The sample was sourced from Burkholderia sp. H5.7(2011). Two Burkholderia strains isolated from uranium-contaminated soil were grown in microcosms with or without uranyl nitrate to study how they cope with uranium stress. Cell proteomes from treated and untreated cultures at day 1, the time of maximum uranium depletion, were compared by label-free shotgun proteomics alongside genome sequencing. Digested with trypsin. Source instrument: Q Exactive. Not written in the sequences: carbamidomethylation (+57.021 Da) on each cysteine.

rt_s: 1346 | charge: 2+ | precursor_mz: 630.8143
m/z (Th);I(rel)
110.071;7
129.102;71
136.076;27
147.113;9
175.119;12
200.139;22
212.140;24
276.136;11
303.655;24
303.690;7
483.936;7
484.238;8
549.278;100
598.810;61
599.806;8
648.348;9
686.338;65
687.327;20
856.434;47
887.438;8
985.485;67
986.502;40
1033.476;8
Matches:
1. M(ox)KEGIHPNYR: 99%
Formula: C54H85N17O16S | Error: +4.7 ppm | Share of listed intensity explained: 66% | Cleavages seen: 5 of 9 | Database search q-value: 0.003 | Source protein: Large ribosomal subunit protein bL31B (rpmE2, A0A081V4G1) | Location: 1-10 | Precursor neutral mass: 1259.614 Da | Residues the ladder does not order: M1-K2, G4-I5, P7-Y9
Matched peaks: 110.071 [Imm-H] | 136.076 [Imm-Y] | 175.119 [y(1)] | 212.140 [b(2)-CH4SO] | 276.136 [b(2)] | 484.238 [y(8)-H2O++] | 549.278 [y(4)] | 598.810 [p-CH4SO++] | 648.348 [b(6)-CH4SO] | 686.338 [y(5)] | 856.434 [y(7)] | 985.485 [y(8)]